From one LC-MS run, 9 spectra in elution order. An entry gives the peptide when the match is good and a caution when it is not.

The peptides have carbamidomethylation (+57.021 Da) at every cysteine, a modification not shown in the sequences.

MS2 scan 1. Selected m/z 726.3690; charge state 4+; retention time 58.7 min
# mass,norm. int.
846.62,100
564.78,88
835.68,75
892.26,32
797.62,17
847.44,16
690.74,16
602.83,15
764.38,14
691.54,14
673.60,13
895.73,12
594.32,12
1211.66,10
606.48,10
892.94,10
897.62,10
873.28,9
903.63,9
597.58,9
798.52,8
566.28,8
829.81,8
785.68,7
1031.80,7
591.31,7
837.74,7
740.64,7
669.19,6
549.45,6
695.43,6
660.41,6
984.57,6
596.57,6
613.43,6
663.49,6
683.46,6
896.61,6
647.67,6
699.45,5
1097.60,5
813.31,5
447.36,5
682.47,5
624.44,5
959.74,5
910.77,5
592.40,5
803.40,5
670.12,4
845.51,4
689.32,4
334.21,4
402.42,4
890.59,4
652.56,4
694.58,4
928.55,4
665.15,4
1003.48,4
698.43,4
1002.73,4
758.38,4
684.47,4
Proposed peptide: DLGIDVDKQLNPN[Deamidated]GGAIALGHPVGASGCR (prob. 0.90)
What each peak is: 803.40: y8; 846.62: y18^2+; 564.78: y18^3+; 903.63: y19^2+; 602.83: y19^3+; 764.38: y23^3+; 835.68: y25^3+; 873.28: y26^3+; 892.26: y27^3+; 613.43: b6; 984.57: b9; 1097.60: b10; 1211.66: b11; 606.48: b11^2+; 689.32: y7-NH3

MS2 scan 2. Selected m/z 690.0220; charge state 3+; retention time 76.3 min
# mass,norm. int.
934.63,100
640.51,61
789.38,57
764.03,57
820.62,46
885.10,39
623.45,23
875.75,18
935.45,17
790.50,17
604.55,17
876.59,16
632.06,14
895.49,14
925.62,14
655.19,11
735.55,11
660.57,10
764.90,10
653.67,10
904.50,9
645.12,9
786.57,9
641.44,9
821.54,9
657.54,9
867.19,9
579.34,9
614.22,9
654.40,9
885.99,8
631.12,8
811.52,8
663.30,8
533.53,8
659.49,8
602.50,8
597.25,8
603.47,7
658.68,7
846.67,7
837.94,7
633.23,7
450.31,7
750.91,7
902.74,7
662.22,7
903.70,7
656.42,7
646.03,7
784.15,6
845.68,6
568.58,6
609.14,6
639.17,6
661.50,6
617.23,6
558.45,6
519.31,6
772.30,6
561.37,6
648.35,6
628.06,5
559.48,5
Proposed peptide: SIVELGIYPAVDPLESTSR with a sodium ion in place of a proton (+21.982 Da) (unlocalised) (prob. 0.90)
What each peak is: 450.31: y4; 579.34: y5; 789.38: y7; 597.25: y11^2+; 735.55: y13^2+; 764.03: y14^2+; 820.62: y15^2+; 885.10: y16^2+; 934.63: y17^2+; 640.51: b12^2+; 790.50: y7 isotope

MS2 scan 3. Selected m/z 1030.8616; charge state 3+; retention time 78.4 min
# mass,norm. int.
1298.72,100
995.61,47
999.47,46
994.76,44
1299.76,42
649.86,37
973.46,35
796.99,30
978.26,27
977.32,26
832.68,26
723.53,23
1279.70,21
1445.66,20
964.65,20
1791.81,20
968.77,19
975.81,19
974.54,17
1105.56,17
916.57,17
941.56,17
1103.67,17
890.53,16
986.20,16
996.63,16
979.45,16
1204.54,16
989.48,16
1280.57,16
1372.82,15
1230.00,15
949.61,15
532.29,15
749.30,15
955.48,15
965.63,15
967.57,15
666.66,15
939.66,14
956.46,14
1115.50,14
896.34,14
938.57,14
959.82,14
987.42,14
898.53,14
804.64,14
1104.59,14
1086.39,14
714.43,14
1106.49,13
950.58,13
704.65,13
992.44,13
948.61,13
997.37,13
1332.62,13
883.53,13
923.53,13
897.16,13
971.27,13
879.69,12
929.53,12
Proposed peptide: IQYGGSVNAGNAAELFAKPDIDGGLVGGASLK selected as M+1 (prob. 0.80); else something unlisted (prob. 0.20)
What each peak is: 532.29: y6; 973.46: y11; 1086.39: y12; 1298.72: y14; 649.86: y14^2+; 749.30: y16^2+; 879.69: y18^2+; 890.53: b9; 1332.62: b14; 1445.66: b15; 796.99: b16^2+; 832.68: b17^2+; 1791.81: b18; 896.34: b18^2+; 1230.00: b25^2+; 1279.70: b26^2+; 955.48: y11-H2O; 1115.50: b12-NH3; 974.54: y11 isotope; 1299.76: y14 isotope

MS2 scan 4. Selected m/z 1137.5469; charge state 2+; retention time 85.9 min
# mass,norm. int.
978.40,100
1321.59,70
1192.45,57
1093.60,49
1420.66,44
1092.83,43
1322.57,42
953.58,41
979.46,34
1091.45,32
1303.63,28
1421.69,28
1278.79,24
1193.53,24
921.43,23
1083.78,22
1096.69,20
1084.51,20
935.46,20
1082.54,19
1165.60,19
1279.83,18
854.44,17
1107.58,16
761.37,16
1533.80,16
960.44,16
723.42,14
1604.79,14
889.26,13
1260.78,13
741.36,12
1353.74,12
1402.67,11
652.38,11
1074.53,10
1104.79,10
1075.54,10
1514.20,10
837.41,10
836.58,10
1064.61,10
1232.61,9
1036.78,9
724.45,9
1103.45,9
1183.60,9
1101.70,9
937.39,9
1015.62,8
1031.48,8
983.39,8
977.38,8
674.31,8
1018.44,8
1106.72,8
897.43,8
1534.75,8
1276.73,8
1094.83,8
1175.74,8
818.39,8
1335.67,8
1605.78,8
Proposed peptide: EGIIQEALVETIGCSGMTHSAA (prob. 0.99)
What each peak is: 674.31: y7; 761.37: y8; 921.43: y9; 978.40: y10; 1091.45: y11; 1192.45: y12; 1321.59: y13; 1420.66: y14; 1533.80: y15; 1604.79: y16; 741.36: b7; 854.44: b8; 953.58: b9; 1082.54: b10; 1183.60: b11; 1353.74: b13; 960.44: y10-H2O; 1402.67: y14-H2O; 652.38: b6-H2O; 723.42: b7-H2O; 837.41: b8-NH3; 935.46: b9-H2O; 1064.61: b10-H2O; 1165.60: b11-H2O; 1278.79: b12-H2O; 1335.67: b13-H2O; 979.46: y10 isotope; 1193.53: y12 isotope; 1279.83: b12-H2O isotope; 1322.57: y13 isotope; 1421.69: y14 isotope; 1534.75: y15 isotope; 1605.78: y16 isotope

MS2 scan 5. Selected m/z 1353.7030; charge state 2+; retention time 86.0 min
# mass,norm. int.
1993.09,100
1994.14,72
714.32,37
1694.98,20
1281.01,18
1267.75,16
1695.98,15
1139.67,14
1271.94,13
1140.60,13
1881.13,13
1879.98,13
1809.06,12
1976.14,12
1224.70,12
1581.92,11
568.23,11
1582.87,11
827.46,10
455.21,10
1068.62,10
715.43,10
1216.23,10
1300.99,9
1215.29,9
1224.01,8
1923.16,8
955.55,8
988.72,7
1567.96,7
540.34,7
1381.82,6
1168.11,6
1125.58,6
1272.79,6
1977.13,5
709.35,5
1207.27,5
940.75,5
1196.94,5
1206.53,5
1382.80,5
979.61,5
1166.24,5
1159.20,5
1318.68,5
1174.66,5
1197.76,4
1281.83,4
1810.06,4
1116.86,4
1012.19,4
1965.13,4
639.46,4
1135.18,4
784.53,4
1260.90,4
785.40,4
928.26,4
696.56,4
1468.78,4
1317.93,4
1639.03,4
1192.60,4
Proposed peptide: TNDRPSIGNLAGANSLLNALPEEVIQ (prob. 0.99)
What each peak is: 714.32: y6; 827.46: y7; 1125.58: y10; 1567.96: y15; 1639.03: y16; 1923.16: y19; 784.53: b7; 955.55: b9; 1068.62: b10; 1139.67: b11; 1267.75: b13; 1381.82: b14; 1468.78: b15; 1581.92: b16; 1694.98: b17; 1809.06: b18; 1879.98: b19; 1993.09: b20; 1174.66: b23^2+; 1281.01: b25^2+; 696.56: y6-H2O; 1976.14: b20-NH3; 1215.29: b24-H2O^2+; 1271.94: b25-H2O^2+; 1965.13: a20; 715.43: y6 isotope; 1382.80: b14 isotope; 1582.87: b16 isotope; 1695.98: b17 isotope; 1810.06: b18 isotope; 1881.13: b19 isotope; 1977.13: b20-NH3 isotope; 1994.14: b20 isotope

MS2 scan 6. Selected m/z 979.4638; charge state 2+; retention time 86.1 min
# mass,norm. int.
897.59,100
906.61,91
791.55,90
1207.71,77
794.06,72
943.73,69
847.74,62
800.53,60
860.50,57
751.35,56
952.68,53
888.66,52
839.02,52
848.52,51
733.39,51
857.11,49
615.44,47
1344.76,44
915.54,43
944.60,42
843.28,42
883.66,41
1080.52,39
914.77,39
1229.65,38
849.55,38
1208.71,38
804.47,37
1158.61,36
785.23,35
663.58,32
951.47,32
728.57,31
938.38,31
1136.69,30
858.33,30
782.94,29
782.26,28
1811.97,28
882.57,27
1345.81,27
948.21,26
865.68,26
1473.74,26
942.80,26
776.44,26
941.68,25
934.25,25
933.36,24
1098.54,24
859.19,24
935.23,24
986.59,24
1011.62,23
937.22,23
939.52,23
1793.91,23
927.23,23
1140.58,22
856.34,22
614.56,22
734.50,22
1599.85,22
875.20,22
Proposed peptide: EIELEDAFENMGAQLVK, carrying a sodium ion in place of a proton (+21.982 Da) at an undetermined site (prob. 0.90)
What each peak is: 615.44: y6; 860.50: y8; 1011.62: y9; 1158.61: y10; 1229.65: y11; 1344.76: y12; 1473.74: y13; 794.06: y14^2+; 800.53: b7; 1098.54: b9; 1599.85: b14; 1140.58: y10-H2O; 782.26: b7-H2O; 1080.52: b9-H2O; 1793.91: b16-H2O; 1811.97: b16 or y16-NH3; 1345.81: y12 isotope

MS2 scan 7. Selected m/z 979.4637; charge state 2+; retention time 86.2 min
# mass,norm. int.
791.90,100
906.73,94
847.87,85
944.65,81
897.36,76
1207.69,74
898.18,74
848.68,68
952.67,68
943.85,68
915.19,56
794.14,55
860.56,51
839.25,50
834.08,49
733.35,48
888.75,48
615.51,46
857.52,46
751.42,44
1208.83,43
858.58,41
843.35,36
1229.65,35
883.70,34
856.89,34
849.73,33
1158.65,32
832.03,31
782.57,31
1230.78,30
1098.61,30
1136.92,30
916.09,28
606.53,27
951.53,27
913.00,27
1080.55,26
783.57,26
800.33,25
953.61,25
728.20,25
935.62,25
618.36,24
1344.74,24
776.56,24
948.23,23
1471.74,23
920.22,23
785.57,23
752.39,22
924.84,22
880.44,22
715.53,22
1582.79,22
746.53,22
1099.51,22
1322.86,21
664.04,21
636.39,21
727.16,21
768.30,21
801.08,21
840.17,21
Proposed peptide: EIELEDAFENMGAQLVK, carrying a sodium ion in place of a proton (+21.982 Da) at an undetermined site (prob. 0.90)
What each peak is: 615.51: y6; 746.53: y7; 860.56: y8; 1136.92: y10; 1207.69: y11; 1322.86: y12; 794.14: y14^2+; 915.19: y16^2+; 636.39: b5; 751.42: b6; 1098.61: b9; 1471.74: b13; 618.36: b5-H2O; 733.35: b6-H2O; 951.53: b8-H2O; 1080.55: b9-H2O; 1582.79: b14-NH3; 752.39: b6 isotope; 1099.51: b9 isotope; 1208.83: y11 isotope

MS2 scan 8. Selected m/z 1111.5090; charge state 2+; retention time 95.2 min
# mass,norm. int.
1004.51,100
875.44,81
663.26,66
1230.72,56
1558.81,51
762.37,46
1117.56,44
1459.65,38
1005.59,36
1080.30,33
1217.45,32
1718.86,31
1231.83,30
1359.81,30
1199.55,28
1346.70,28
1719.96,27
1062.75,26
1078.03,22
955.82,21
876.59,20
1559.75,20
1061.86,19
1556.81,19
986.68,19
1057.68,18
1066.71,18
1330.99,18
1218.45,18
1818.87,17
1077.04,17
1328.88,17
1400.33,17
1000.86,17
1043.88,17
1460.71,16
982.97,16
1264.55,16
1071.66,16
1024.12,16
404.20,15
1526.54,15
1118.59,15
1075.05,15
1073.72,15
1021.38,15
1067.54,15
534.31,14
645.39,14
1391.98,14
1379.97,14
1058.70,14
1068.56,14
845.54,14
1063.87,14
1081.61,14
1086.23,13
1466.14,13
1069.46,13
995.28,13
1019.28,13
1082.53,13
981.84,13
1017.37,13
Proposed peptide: CDQVDDEELLELVEMEVR selected as M+1 (prob. 0.99)
What each peak is: 534.31: y4; 663.26: y5; 762.37: y6; 875.44: y7; 1004.51: y8; 1117.56: y9; 1230.72: y10; 1359.81: y11; 1718.86: y14; 404.20: b3; 1217.45: b10; 1346.70: b11; 1459.65: b12; 1558.81: b13; 1818.87: b15; 645.39: y5-H2O; 1199.55: b10-H2O; 876.59: y7 isotope; 1005.59: y8 isotope; 1118.59: y9 isotope; 1218.45: b10 isotope; 1231.83: y10 isotope; 1460.71: b12 isotope; 1559.75: b13 isotope; 1719.96: y14 isotope

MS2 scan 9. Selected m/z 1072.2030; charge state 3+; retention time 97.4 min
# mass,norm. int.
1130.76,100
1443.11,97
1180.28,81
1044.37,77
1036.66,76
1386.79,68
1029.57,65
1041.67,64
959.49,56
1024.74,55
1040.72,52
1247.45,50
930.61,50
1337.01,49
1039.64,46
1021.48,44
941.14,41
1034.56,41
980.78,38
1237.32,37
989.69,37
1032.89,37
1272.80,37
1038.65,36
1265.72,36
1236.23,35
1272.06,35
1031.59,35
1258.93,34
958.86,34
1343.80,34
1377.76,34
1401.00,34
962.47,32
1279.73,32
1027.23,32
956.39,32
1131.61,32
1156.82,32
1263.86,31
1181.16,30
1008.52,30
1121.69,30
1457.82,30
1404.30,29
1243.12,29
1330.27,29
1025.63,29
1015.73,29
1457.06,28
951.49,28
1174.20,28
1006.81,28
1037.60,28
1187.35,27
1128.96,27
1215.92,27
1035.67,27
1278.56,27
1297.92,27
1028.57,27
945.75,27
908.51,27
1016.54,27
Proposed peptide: EGIIQEALVETIGCSGMTHSAAMAAEILPGR selected as M+2 (prob. 0.55); else EGIIQ[Deamidated]EALVETIGCSGMTHSAAMAAEILPGR selected as M+1 (prob. 0.20); else something unlisted (prob. 0.25)
The 1 Da shift has two readings: isotope or deamidation.
What each peak is (first sequence): 1028.57: y10; 930.61: y18^2+; 958.86: y19^2+; 1015.73: y20^2+; 1130.76: y22^2+; 1180.28: y23^2+; 1272.06: y25^2+; 1337.01: y26^2+; 1401.00: y27^2+; 1457.06: y28^2+; 945.75: b18^2+; 1128.96: b22^2+; 1121.69: y22-H2O^2+

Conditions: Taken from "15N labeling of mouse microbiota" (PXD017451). Sample details: organism: Mus musculus gut microbiota; material: stool; treatment: 15N-labelled diet; mixture: labelled sample plus unlabelled day 0 reference. Enzymatic digestion was performed using trypsin. Spectra were acquired by CID fragmentation; the instrument was LTQ Orbitrap Elite. The fragment scans are low resolution (about ±0.5 m/z).